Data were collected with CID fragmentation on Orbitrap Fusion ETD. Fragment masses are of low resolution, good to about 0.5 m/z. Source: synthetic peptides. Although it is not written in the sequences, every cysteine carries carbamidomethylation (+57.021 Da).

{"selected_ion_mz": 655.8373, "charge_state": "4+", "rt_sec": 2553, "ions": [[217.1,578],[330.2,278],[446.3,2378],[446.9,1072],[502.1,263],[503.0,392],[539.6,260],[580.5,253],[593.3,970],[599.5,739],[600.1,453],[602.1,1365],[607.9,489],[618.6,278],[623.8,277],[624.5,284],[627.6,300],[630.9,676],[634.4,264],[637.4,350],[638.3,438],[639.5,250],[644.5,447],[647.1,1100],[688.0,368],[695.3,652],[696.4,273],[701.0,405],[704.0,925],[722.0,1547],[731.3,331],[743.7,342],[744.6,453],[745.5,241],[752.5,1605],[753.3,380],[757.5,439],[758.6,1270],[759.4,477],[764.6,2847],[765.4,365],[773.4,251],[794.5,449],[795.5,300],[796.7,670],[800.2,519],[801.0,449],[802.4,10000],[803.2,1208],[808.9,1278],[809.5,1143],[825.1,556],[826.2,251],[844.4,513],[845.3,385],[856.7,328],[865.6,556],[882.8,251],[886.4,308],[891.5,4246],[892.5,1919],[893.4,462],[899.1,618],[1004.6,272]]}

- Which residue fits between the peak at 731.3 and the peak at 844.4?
  A gap of 113.1 fits leucine or isoleucine (L/I), residue mass 113.1.

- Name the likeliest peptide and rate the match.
  SEIQCIIKNQCELLPVTYHFK
Confidence in the match: 99%

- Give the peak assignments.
  695.3: y5; 794.5: y6; 891.5: y7; 446.3: y7++; 1004.6: y8; 623.8: y10++; 704.0: y11++; 593.3: y14+++; 722.0: y17+++; 764.6: y18+++; 802.4: y19+++; 217.1: b2; 330.2: b3; 731.3: b6; 844.4: b7; 607.9: b10++; 688.0: b11++; 752.5: b12++; 808.9: b13++; 865.6: b14++; 696.4: y5 iso1; 795.5: y6 iso1; 892.5: y7 iso1